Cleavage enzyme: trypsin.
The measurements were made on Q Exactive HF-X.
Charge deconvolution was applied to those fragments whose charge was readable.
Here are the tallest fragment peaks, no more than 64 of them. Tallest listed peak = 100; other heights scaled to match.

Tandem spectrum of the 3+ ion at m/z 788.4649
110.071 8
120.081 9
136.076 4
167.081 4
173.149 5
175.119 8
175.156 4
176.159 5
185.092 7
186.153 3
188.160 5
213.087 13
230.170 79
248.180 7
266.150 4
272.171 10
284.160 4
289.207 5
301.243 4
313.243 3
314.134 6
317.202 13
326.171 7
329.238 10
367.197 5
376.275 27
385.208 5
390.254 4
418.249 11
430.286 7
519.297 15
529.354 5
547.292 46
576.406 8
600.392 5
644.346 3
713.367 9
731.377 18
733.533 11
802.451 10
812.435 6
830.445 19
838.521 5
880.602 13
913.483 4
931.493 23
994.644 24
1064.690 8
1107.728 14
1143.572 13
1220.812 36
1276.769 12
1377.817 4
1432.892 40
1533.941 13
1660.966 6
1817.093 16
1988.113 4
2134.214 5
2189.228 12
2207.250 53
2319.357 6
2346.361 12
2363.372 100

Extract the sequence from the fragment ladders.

The neutral mass is 2362.373 Da for the 3+ precursor at m/z 788.4649.

Series: y; read from: C-terminus; start: water plus a proton (19.018):
y1 376.275: +357.257 = K(+229.16)
y2 733.533: +357.258 = K(+229.16)
y3 880.602: +147.069 = F
y4 994.644: +114.042 = N
y5 1107.728: +113.084 = L/I
y6 1220.812: +113.084 = L/I
y8 1432.892: +212.080 = a gap that fits D + P (order open)
y9 1533.941: +101.049 = T
y ion 1817.093: +283.152 = a gap that fits P + W (order open)
Last y -> MH+ (whole peptide): 546.29 = a gap that fits M + W, after taking off the terminal +229.16 (order open)

With a proton (1.007) as the starting point, the b ladder from the N-terminus reads:
b1 317.202: +316.195 = S with the terminal +229.16
b2 418.249: +101.047 = T
b3 547.292: +129.043 = E
b4 644.346: +97.054 = P
b5 731.377: +87.031 = S
b6 830.445: +99.068 = V
b7 931.493: +101.048 = T
b9 1143.572: +212.079 = a gap that fits D + P (order open)
b ion 1988.113: +844.541 = a stretch of undetermined residues
Whole peptide (MH+, less water) minus the last b ion: 357.26 = K(+229.16)

Partial sequence: [TMT6plex]-STEPSVT[gap 212.079]LLNFK[TMT6plex]K[TMT6plex]. Leu and Ile weigh the same, so both are written L.

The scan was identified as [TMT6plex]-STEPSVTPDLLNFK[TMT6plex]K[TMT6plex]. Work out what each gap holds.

The gap of 212.079 is PD, calculated 212.080.
Its calculated mass is 2362.372 Da, and the precursor gives 2362.373.

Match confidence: 99%
Peak labels:
- imm. F, 120.081
- internal PS-H2O, 167.081
- internal PS, 185.092
- internal PD, 213.087
- intact tag, 230.170
- internal PSV-H2O, 266.150
- internal PSV, 284.160
- a1, 289.207
- internal EPS, 314.134
- b1, 317.202
- internal PDL, 326.171
- y1, 376.275
- internal PSVT, 385.208
- a2, 390.254
- b2, 418.249
- a3, 519.297
- b3, 547.292
- b4, 644.346
- b5-H2O, 713.367
- b5, 731.377
- y2, 733.533
- a6, 802.451
- b6-H2O, 812.435
- b6, 830.445
- y3, 880.602
- b7-H2O, 913.483
- b7, 931.493
- y4, 994.644
- y5, 1107.728
- b9, 1143.572
- y6, 1220.812
- y8, 1432.892
- y9, 1533.941
- y12, 1817.093
- b14, 1988.113
- precursor, 2363.372